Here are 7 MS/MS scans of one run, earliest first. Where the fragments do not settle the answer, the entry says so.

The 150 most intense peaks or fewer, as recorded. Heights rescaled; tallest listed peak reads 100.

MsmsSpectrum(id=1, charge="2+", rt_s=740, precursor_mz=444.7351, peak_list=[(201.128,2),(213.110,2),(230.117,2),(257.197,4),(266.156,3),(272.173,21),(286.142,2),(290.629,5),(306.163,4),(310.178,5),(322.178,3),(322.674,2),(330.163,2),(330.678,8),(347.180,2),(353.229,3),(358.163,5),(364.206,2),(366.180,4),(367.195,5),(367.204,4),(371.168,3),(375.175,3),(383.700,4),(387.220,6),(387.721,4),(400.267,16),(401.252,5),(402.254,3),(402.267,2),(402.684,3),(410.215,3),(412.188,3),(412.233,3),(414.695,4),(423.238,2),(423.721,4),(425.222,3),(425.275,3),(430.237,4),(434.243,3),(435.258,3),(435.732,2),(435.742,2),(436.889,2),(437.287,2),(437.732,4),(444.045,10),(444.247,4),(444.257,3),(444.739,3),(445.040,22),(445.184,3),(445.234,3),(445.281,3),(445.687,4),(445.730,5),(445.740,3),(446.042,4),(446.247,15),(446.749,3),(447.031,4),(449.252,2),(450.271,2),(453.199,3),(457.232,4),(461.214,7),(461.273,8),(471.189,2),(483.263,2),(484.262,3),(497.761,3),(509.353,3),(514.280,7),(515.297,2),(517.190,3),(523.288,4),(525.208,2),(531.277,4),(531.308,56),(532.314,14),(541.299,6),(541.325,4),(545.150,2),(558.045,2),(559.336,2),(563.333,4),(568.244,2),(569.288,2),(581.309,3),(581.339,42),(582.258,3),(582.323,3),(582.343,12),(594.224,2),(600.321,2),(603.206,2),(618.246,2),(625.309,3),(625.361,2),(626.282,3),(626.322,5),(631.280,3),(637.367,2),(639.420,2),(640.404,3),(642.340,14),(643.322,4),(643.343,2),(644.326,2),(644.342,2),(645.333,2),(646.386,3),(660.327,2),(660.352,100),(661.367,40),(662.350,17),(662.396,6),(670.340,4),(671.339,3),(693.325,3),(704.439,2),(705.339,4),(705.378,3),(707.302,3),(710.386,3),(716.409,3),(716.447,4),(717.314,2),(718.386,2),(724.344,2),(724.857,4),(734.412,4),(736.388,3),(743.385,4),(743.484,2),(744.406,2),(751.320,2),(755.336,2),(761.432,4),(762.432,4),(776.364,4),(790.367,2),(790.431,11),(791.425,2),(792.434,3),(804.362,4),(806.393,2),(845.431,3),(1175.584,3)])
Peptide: DLEMKPR (prob. 80%)
Peak assignments:
a2: 201.128
y4²⁺: 266.156
y2: 272.173
a3: 330.163
y5²⁺: 330.678
b3: 358.163
y6²⁺: 387.220
y6²⁺+i: 387.721
y3: 400.267
precursor-H2O²⁺: 435.732
b4-H2O: 471.189
y4-NH3: 514.280
y4: 531.308
y4+i: 532.314
y5-H2O: 642.340
y5-NH3: 643.322
y5-H2O+i: 643.343
y5-NH3+i: 644.326
y5: 660.352

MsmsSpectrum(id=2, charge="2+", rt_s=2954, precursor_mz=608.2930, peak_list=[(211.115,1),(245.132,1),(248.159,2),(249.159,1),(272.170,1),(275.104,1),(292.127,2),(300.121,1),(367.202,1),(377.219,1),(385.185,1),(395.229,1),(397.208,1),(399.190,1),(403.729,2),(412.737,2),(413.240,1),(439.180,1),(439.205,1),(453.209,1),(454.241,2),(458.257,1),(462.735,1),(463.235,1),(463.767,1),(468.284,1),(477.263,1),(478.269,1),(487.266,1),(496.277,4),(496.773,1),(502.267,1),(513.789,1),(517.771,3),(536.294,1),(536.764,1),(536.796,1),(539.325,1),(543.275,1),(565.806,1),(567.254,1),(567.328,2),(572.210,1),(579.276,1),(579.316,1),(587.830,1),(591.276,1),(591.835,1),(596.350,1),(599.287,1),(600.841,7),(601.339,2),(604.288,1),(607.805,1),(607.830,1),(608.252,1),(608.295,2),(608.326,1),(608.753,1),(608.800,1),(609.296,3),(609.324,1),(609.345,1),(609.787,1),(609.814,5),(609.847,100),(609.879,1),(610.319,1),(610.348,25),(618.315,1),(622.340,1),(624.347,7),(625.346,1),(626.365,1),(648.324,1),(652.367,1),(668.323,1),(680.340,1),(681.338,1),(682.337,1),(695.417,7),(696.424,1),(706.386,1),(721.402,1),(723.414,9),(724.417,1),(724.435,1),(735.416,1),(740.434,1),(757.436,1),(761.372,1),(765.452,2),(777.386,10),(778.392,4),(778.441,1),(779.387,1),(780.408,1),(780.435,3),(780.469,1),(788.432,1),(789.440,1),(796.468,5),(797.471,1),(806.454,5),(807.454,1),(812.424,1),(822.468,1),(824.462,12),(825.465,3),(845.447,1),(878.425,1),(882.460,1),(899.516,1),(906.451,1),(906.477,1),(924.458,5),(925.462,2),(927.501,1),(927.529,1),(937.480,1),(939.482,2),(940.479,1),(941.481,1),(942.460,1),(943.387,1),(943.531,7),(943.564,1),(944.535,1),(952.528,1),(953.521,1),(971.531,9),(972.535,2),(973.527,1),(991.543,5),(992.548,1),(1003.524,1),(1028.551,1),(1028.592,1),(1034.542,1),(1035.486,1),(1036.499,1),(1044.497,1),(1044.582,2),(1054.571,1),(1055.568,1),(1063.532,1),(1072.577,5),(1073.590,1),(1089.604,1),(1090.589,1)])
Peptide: YQFPINYDR (prob. 45%)
Peak assignments:
b2-NH3: 275.104
b2: 292.127
b3: 439.205
y3: 453.209
y7²⁺: 462.735
y7²⁺+i: 463.235
y4: 567.254
precursor-H2O²⁺: 599.287
precursor²⁺: 608.295
precursor²⁺+i: 608.800
y5: 680.340
y5+i: 681.338
y5+2i: 682.337
y6: 777.386
y6+i: 778.392
y7-H2O: 906.451
y7: 924.458
y7+i: 925.462
y8-NH3: 1035.486
y8-NH3+i: 1036.499

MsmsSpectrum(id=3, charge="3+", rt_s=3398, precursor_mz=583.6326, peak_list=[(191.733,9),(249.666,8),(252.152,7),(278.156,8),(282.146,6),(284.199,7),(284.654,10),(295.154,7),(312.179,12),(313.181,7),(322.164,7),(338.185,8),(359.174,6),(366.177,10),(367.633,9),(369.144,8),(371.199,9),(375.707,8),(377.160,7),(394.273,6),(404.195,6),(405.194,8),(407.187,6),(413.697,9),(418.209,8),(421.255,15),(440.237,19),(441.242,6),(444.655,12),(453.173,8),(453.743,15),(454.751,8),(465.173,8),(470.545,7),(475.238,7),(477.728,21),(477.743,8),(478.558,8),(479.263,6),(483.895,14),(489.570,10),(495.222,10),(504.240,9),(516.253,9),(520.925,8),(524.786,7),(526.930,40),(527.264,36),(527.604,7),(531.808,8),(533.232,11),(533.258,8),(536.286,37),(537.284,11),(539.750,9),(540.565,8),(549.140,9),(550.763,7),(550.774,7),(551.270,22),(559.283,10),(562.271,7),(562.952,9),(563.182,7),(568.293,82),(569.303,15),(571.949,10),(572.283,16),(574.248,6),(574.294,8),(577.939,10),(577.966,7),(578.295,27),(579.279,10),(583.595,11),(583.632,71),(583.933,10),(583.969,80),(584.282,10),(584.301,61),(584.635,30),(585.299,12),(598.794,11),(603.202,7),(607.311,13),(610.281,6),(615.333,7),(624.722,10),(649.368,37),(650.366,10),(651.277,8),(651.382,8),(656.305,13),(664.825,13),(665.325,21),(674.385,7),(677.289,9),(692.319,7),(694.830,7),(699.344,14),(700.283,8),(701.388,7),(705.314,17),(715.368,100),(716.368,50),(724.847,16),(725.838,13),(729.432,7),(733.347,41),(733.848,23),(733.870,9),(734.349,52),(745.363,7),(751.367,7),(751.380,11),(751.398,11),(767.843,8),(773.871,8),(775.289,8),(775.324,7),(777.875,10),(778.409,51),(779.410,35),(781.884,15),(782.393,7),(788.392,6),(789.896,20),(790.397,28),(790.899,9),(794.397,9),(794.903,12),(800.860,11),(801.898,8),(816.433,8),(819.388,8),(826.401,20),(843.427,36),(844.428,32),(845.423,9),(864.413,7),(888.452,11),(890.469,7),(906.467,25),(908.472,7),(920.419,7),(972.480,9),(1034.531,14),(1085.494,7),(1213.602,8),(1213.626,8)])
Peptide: unidentified

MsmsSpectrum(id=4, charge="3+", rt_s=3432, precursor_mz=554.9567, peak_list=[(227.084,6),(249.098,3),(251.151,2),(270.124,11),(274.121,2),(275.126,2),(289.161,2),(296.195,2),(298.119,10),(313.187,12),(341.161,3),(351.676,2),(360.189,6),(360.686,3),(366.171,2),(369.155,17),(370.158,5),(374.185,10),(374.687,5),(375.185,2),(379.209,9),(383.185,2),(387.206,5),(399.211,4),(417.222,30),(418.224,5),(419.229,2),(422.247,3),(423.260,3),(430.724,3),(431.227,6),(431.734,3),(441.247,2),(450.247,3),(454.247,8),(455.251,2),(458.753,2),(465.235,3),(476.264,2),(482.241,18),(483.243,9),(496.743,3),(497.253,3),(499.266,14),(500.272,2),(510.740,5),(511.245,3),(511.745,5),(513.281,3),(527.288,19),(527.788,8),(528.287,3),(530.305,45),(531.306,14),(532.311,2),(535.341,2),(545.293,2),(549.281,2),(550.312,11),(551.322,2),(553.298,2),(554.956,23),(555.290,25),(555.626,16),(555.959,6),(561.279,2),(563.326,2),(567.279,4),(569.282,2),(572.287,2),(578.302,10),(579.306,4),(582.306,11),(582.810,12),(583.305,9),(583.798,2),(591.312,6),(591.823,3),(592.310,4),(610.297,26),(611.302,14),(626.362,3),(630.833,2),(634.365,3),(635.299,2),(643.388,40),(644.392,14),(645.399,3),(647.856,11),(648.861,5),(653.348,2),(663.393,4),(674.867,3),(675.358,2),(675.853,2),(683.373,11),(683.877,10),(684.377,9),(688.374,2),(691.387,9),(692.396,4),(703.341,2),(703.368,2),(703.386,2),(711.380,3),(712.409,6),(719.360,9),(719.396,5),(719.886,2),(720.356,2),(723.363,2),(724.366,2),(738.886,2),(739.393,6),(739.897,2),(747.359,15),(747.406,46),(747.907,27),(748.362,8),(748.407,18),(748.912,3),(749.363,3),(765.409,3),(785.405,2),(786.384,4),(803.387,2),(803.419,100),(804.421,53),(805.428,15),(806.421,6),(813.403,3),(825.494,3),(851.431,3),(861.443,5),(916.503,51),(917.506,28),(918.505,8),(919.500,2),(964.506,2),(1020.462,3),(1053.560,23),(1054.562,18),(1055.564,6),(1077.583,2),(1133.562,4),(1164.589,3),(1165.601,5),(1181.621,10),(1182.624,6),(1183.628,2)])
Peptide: none found

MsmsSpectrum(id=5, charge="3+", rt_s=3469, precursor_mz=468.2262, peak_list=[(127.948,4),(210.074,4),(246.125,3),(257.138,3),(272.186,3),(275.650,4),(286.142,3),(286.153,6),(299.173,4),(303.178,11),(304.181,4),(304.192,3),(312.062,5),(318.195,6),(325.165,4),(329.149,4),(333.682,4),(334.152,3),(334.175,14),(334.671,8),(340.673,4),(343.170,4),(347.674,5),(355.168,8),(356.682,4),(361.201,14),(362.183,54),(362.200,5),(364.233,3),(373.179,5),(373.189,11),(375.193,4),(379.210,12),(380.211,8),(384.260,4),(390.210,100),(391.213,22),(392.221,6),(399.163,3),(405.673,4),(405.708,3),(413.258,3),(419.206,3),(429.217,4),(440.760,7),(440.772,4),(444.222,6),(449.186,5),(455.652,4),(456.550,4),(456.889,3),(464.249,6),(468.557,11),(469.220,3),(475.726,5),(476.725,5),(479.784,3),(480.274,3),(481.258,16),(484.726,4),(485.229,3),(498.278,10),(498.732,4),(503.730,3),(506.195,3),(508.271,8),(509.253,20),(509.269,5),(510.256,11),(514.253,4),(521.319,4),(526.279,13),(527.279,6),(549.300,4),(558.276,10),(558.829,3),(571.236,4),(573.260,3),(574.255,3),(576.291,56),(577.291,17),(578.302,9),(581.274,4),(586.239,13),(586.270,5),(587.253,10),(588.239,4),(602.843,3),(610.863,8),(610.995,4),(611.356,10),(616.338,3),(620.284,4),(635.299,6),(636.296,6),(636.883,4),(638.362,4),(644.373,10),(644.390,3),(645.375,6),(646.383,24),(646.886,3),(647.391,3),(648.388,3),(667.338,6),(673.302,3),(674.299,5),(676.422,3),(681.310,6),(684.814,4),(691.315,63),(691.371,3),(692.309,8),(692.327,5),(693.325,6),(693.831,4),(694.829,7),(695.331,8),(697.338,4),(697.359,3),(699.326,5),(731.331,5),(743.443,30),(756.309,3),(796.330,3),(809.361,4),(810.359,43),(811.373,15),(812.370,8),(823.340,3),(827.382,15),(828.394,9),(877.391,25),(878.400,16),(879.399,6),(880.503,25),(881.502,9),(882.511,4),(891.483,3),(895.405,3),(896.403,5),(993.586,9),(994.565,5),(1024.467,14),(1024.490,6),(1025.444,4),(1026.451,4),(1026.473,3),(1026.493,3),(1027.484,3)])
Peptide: QLHFWNWSER (prob. 70%)
Peak assignments:
y2-H2O: 286.153
b5-H2O²⁺: 347.674
b5²⁺: 356.682
b3-H2O: 361.201
b3-NH3: 362.183
b3-H2O+i: 362.200
y3-H2O: 373.179
b3: 379.210
y7-H2O²⁺: 503.730
b4-H2O: 508.271
b4-NH3: 509.253
b4-NH3+i: 510.256
b4: 526.279
b4+i: 527.279
y5-H2O: 673.302
y5-NH3: 674.299
y5: 691.315
b5-NH3: 695.331
y6: 877.391
y6+i: 878.400
y6+2i: 879.399
y7: 1024.467

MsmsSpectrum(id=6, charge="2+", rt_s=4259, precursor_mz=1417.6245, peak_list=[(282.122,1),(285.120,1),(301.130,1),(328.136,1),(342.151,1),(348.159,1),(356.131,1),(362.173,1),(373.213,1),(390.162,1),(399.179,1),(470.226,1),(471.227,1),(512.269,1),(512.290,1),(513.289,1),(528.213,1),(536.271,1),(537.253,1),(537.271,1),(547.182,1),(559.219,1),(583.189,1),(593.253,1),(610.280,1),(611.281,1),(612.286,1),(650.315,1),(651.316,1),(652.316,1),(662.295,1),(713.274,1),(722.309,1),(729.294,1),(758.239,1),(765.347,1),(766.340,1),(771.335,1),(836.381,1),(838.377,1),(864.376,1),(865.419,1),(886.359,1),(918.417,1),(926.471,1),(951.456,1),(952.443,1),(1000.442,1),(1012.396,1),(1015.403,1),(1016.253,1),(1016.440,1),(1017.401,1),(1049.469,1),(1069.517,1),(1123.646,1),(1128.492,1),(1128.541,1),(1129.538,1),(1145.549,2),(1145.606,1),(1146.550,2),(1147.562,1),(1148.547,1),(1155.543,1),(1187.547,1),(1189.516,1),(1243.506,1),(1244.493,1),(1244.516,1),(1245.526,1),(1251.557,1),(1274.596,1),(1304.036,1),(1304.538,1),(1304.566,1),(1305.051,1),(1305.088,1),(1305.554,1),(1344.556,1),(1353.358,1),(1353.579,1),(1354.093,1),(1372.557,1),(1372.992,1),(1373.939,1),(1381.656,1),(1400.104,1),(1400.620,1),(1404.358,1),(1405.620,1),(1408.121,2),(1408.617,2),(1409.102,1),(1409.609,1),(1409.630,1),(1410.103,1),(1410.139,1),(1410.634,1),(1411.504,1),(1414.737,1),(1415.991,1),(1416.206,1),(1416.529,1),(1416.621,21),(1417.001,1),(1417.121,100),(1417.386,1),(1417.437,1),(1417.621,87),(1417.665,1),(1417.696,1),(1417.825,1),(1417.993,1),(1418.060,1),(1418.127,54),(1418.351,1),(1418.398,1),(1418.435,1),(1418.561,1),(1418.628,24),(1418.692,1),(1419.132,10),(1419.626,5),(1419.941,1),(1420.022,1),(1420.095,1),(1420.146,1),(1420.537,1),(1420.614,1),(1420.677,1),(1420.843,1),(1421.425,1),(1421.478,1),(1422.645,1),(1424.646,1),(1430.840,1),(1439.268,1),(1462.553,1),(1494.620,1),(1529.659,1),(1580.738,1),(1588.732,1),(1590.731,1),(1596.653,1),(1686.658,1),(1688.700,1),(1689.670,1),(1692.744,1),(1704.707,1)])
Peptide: not identified

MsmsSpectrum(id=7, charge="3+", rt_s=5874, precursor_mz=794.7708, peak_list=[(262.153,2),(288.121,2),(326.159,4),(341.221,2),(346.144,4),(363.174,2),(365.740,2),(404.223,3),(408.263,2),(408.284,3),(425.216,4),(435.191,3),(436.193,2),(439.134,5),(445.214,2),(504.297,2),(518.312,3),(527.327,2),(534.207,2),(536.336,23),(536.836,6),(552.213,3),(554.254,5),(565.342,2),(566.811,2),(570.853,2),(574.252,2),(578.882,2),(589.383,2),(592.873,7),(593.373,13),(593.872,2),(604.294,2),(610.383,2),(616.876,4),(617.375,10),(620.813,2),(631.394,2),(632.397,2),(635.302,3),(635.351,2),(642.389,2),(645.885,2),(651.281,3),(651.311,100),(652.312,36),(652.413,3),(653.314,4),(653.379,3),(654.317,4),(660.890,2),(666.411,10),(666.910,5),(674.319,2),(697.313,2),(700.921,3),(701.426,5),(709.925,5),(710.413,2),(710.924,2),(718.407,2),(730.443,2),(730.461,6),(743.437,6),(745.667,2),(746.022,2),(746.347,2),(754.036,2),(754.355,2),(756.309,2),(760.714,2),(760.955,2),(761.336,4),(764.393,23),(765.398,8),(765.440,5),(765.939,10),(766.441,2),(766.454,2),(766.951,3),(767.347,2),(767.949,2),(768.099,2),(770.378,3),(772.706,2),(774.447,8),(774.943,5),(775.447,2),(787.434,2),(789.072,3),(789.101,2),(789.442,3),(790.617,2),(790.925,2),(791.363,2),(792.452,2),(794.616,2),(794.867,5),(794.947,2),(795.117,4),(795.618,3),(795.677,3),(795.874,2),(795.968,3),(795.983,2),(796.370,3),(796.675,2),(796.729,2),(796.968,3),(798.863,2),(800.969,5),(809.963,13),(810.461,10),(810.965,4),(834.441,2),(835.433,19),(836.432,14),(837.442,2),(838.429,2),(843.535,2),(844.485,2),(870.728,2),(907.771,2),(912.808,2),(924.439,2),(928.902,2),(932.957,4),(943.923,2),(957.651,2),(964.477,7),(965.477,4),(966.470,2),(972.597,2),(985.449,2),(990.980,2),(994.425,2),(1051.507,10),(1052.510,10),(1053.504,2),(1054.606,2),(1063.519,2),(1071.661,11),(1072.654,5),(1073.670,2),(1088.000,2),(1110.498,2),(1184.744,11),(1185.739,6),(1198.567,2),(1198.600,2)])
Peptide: no reliable match

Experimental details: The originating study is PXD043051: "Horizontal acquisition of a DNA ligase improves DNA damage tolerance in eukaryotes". Sample from Adineta vaga. Sample conditions: material: whole animal soluble protein extract. Peptides were produced with trypsin as the protease. Measured on timsTOF Pro.